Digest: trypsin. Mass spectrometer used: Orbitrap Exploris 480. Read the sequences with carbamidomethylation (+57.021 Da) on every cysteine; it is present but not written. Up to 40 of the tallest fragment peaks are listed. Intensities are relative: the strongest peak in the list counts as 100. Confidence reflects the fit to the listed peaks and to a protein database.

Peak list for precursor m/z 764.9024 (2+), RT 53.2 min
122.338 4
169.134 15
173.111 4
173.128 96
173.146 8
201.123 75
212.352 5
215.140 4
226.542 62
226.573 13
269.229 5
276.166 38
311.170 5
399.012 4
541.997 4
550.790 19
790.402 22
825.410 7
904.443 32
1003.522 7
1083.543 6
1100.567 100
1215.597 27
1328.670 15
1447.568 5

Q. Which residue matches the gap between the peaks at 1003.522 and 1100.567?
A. Observed 97.045, residue mass 97.053, matched to proline (P).

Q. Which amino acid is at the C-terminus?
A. Arginine, symbol R.

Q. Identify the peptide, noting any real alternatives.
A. TVLDPVNGQLTDTR
Confidence: firm, 99%

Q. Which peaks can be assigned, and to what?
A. 276.17 is y2, 790.40 is y7, 904.44 is y8, 1003.52 is y9, 1100.57 is y10, 550.79 is y10++, 1215.60 is y11, 1328.67 is y12, 201.12 is b2, 1083.54 is y10-NH3, 173.13 is a2, 215.14 is int(LT), 311.17 is int(PVN)